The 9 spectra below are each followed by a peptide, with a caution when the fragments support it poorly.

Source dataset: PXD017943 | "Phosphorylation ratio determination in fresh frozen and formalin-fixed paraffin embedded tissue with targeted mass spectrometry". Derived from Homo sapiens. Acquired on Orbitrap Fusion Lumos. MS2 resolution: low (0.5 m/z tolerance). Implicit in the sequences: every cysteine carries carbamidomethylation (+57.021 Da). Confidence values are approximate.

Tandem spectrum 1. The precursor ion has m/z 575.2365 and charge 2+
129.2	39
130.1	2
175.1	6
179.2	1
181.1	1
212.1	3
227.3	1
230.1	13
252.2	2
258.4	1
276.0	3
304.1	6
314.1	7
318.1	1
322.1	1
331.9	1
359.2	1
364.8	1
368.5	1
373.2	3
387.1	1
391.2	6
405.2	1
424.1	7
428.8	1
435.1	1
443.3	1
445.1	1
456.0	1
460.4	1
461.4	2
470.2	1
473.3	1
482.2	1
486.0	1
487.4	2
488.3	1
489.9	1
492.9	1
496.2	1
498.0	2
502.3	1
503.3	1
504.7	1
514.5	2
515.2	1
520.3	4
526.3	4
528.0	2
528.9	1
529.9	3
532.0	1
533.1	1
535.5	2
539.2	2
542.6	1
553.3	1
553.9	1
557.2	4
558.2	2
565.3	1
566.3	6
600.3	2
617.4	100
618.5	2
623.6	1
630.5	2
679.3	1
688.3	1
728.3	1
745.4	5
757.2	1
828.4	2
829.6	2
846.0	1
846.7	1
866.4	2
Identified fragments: y1 +R 175.1, y2 +E 304.1, b2 +GA 129.2, b3 +T 230.1, b7 745.4, b7^2 373.2, b3-H2O 212.1, parent-H2O^2 566.3
Likeliest peptide: GATNS(+79.97)PHTER - high, 95%

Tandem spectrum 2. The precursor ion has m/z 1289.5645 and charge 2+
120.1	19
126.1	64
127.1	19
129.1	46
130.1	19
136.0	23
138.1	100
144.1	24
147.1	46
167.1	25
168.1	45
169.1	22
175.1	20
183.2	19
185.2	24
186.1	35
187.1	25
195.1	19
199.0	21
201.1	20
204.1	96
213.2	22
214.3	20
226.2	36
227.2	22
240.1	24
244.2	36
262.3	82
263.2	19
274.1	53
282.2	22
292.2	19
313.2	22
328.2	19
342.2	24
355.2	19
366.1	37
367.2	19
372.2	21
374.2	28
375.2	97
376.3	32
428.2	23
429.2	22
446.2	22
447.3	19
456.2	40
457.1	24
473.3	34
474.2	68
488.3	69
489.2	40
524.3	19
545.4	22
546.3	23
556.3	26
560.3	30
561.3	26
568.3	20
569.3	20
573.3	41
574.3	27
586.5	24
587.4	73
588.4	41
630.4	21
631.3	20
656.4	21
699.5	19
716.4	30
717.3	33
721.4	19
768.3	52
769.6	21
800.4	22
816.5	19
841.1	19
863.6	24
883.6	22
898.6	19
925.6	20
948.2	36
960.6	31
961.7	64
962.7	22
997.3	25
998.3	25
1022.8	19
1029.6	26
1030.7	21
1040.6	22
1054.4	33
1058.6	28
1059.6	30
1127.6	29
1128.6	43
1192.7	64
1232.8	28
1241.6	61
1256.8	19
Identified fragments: y1 +K 147.1, y2 +D 262.3, y3 +I 375.2, y4 +I 488.3, y5 +V 587.4, y6 +E 716.4, y7 +F 863.6, y8 +P 960.6, y9 +S(+79.97) 1127.6, y10 +E 1256.8, b2 +VS 187.1, b3 +G 244.2, b5 +DD 474.2, b6 +V 573.3, b10 1058.6, y1-H2O 129.1, y9-H3PO4 1029.6, b3-H2O 226.2, b5-H2O 456.2, b9-H2O 925.6, b10-H2O 1040.6, a5 446.2, a6 545.4, Imm-F 120.1, y3 13C 376.3, y9-H3PO4 13C 1030.7
Likeliest peptide: VSGDDVIEKDS(+79.97)PES(+79.97)PFEVIIDK - very high, 99%

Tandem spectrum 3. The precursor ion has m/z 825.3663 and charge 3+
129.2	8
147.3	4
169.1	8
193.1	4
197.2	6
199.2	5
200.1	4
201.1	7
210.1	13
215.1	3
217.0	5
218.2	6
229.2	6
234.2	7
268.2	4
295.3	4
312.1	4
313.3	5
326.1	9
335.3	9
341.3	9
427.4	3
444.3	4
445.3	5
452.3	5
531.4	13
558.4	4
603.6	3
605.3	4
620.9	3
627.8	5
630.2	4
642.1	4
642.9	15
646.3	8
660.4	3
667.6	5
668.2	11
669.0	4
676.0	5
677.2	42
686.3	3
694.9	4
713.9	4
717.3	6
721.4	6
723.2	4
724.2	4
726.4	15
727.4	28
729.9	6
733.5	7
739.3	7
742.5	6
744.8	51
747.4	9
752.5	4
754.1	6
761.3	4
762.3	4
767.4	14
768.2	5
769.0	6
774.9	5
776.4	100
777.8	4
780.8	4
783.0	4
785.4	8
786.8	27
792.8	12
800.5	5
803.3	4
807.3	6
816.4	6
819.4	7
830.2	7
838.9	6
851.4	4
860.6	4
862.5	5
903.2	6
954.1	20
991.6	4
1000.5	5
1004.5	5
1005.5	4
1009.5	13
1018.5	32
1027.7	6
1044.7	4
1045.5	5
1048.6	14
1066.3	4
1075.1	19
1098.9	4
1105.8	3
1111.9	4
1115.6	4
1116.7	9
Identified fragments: y2 +SK 234.2, y3 +T 335.3, y5 +PV 531.4, y6 +E 660.4, y7 +S 747.4, y8 +D 862.5, y9 +E 991.6, y10 +G 1048.6, y15^2 838.9, y17^2 +TE 954.1, y18^2 +E 1018.5, y19^2 +I 1075.1, b3 +GST(+79.97) 326.1, b21^3 776.4, y1-H2O 129.2, y18-H2O^2 1009.5, y20-H3PO4^2 1116.7, b4-H3PO4 341.3, b21-H3PO4^2 1115.6, parent-H3PO4^3 792.8
Likeliest peptide: GST(+79.97)IETEQKEDKGEDSEPVTSK - low, 60%; GS(+79.97)TIETEQKEDKGEDSEPVTSK - low, 40%
These differ only in where the modification sits.

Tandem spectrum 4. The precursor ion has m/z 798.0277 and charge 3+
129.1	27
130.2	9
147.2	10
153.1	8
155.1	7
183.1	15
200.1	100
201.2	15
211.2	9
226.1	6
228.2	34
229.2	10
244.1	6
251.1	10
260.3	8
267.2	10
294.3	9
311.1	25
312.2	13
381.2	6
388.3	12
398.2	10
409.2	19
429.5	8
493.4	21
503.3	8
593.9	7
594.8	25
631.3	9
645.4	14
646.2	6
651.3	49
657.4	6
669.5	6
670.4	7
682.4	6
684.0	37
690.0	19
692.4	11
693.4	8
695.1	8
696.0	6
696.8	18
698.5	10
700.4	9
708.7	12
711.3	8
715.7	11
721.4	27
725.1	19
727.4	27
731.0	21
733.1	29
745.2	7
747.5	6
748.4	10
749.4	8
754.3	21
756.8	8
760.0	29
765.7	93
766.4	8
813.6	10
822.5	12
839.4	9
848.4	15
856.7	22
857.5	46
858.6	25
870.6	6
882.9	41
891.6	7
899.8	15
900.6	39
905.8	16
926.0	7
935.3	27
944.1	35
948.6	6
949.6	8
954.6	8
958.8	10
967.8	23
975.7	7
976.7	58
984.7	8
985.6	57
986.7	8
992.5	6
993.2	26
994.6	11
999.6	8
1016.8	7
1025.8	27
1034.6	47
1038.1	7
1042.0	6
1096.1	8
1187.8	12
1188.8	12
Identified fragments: y1 +K 147.2, y2 +L 260.3, y3 +Q 388.3, y4 +D 503.3, y5 +K 631.3, y7 +PE 857.5, y7^2 429.5, y8 +K 985.6, y8^2 493.4, y10 +SD 1187.8, y11^2 +I 651.3, y12^2 +D 708.7, y15^2 +S(+79.97)LN 905.8, y17^2 +SS 992.5, b2 +NL 228.2, b3 +T(+79.97) 409.2, y1-H2O 129.1, y7-H2O 839.4, b2-NH3 211.2, b3-H3PO4 311.1, b4-H3PO4 398.2, a2 200.1, a3 381.2, parent-H3PO4^3 765.7, y7 13C 858.6, y8 13C 986.7
Likeliest peptide: NLT(+79.97)SSS(+79.97)LNDISDKPEKDQLK - very low, 35%; NLT(+79.97)SS(+79.97)SLNDISDKPEKDQLK - very low, 25%; NLTS(+79.97)SS(+79.97)LNDISDKPEKDQLK - very low, 15%; NLTS(+79.97)S(+79.97)SLNDISDKPEKDQLK - very low, 15%
These differ only in where the modification sits.

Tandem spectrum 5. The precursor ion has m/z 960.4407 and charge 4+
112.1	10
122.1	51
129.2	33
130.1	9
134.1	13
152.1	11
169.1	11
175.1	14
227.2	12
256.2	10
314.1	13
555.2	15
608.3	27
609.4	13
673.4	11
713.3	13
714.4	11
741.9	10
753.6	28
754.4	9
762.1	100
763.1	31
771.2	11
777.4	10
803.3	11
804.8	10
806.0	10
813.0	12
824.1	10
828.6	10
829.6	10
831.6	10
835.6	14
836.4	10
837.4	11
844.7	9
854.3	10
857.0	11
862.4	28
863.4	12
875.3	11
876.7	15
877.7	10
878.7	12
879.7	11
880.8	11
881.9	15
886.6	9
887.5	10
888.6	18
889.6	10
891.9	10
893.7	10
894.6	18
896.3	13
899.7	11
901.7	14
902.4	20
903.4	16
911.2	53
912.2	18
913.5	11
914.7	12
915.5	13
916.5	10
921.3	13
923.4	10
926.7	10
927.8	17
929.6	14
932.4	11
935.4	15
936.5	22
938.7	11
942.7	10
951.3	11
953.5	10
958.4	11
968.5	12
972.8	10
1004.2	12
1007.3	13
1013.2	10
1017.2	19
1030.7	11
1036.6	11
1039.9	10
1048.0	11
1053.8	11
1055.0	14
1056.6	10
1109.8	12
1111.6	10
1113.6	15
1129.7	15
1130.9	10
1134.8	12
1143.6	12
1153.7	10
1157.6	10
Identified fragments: nothing assigned
Likeliest peptide: no peptide assigned

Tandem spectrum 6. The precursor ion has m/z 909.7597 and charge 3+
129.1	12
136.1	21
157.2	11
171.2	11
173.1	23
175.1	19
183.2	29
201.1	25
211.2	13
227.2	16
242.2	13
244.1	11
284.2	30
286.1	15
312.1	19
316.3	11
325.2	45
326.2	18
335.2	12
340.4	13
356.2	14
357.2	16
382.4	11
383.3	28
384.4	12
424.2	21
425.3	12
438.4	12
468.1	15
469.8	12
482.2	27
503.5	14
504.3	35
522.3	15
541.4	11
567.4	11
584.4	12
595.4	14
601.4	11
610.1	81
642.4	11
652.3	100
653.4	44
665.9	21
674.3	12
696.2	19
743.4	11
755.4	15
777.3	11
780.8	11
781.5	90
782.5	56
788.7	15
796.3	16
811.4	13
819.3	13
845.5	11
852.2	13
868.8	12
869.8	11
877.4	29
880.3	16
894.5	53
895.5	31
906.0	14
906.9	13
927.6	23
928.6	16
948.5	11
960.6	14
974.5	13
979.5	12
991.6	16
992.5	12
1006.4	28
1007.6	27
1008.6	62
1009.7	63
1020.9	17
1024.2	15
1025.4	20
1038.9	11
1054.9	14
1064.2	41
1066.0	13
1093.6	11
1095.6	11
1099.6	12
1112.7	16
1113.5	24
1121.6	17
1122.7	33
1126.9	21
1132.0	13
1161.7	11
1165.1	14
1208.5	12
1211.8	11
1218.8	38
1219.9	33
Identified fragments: y1 +R 175.1, y2 +H 312.1, y3 +A 383.3, y4 +V 482.2, y5 +L 595.4, y6 +G 652.3, y7 +E 781.5, y8 +L 894.5, y9 +N 1008.6, y10 +L 1121.6, y11 +P 1218.8, y11^2 610.1, y12^2 +E 674.3, y17^2 1020.9, y18^2 +S 1064.2, y19^2 +P 1112.7, b2 +EA 201.1, b5 +TSD 504.3, b9 1025.4, b10 +P 1122.7, b22^2 1208.5, y9-NH3 991.6, b15-H3PO4^2 811.4, a2 173.1, y6 13C 653.4, y7 13C 782.5, y8 13C 895.5, y9-NH3 13C 992.5, y11 13C 1219.9
Likeliest peptide: EATSDPSRT(+79.97)PEEEPLNLEGLVAHR - very low, 30%; EATS(+79.97)DPSRTPEEEPLNLEGLVAHR - very low, 20%; EAT(+79.97)SDPSRTPEEEPLNLEGLVAHR - very low, 20%; EATSDPS(+79.97)RTPEEEPLNLEGLVAHR - very low, 20%
These differ only in where the modification sits.

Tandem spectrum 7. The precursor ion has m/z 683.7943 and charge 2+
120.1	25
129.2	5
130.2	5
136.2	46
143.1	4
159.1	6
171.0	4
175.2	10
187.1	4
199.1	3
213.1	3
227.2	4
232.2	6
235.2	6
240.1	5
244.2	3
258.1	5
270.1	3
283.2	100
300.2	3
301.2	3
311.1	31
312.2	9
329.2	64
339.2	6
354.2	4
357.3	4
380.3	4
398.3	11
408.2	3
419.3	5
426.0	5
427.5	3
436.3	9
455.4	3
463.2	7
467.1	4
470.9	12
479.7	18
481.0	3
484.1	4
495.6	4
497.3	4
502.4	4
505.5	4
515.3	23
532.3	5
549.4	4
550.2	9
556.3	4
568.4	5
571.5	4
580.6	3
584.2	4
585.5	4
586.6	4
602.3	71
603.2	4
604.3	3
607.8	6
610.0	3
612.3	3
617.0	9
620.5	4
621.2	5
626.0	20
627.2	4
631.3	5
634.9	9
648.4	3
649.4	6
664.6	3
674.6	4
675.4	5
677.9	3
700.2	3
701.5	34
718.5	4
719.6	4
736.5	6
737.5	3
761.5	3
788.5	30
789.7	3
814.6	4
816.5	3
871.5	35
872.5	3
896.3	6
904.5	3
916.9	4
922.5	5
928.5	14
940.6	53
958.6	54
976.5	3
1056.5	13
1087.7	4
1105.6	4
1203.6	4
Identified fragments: y1 +R 175.2, y2 +G 232.2, y3 +P 329.2, y4 +W 515.3, y5 +S 602.3, y6 +V 701.5, y7 +S 788.5, y9 +ST(+79.97) 1056.5, y10 +F 1203.6, b2 +YF 311.1, b3 +S 398.3, y4-H2O 497.3, y8-H3PO4 871.5, y8-H3PO4^2 436.3, y9-H3PO4 958.6, y9-H3PO4^2 479.7, y10-H3PO4 1105.6, b3-H2O 380.3, b5-H3PO4 568.4, b8-H3PO4 940.6, a2 283.2, parent-H3PO4^2 634.9, Imm-F 120.1, Imm-W 159.1, y5 13C 603.2, y8-H3PO4 13C 872.5
Likeliest peptide: YFST(+79.97)SVSWPGR - high, 90%

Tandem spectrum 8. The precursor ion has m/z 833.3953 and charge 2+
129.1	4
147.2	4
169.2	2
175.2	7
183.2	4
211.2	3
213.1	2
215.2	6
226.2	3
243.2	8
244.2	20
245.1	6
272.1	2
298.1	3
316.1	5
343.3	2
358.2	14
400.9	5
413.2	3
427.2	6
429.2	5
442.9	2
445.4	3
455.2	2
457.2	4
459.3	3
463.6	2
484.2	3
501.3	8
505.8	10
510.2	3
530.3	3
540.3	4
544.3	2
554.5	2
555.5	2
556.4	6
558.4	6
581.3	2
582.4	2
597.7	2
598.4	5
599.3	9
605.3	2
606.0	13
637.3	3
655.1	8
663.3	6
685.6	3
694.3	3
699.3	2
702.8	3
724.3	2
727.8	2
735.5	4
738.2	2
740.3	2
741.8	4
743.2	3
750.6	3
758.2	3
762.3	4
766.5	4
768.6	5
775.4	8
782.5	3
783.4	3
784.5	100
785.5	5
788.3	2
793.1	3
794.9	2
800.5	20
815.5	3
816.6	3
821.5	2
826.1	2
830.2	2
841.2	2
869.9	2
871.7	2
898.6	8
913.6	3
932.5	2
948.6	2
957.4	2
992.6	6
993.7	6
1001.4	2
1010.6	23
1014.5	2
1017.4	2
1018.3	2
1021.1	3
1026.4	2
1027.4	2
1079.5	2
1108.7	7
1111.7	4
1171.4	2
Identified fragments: y1 +R 175.2, y4 +S(+79.97)TR 599.3, y7 +PSD 898.6, y9 +PI 1108.7, b2 +IE 243.2, b3 +D 358.2, b5 +VT 558.4, b7 +PI 768.6, y4-H3PO4 501.3, y4-H2O 581.3, y6-H2O 783.4, y7-H3PO4 800.5, y8-H3PO4 913.6, y9-H3PO4 1010.6, y10-H3PO4 1111.7, b5-H2O 540.3, b6-H2O 637.3, b7-H2O 750.6, a2 215.2, a4 429.2, a5 530.3, y11^2 or b6 655.1, parent-H3PO4^2 784.5
Likeliest peptide: IEDVTPIPSDS(+79.97)TRR - moderate, 70%; IEDVTPIPSDST(+79.97)RR - very low, 30%
These differ only in where the modification sits.

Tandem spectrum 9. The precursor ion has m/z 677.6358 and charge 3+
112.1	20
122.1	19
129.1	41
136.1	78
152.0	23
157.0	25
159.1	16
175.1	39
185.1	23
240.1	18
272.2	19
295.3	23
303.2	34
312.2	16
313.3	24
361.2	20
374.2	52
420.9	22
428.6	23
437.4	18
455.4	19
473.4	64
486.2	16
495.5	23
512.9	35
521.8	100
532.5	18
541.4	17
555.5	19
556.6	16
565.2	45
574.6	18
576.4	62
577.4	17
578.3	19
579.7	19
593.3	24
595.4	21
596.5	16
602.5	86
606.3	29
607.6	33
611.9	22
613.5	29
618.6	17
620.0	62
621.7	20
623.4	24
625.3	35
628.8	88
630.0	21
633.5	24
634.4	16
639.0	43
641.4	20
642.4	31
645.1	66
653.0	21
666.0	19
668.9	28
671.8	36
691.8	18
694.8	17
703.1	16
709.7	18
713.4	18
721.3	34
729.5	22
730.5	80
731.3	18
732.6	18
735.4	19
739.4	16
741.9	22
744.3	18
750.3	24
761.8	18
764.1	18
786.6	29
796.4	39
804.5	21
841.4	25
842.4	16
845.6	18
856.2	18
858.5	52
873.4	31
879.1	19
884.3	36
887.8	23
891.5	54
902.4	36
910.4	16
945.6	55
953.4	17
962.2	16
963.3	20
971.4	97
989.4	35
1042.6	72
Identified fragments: y1 +R 175.1, y3 +GA 303.2, y4 +A 374.2, y5 +V 473.4, y6 +E 602.5, y7 +Q 730.5, y8 +Q 858.5, y9 +S 945.6, y10 +P 1042.6, y10^2 521.8, b6 739.4, b7 +Y 902.4, b8 +S 989.4, y5-H2O 455.4, y7-NH3 713.4, b6-H3PO4 641.4, b6-H2O 721.3, b7-H3PO4 804.5, b8-H3PO4 891.5, b8-H2O 971.4, parent-H3PO4^3 645.1, parent-H2O^3 671.8, Imm-Y 136.1
Likeliest peptide: RQS(+79.97)EGTYSPSQQEVAGAR - high, 95%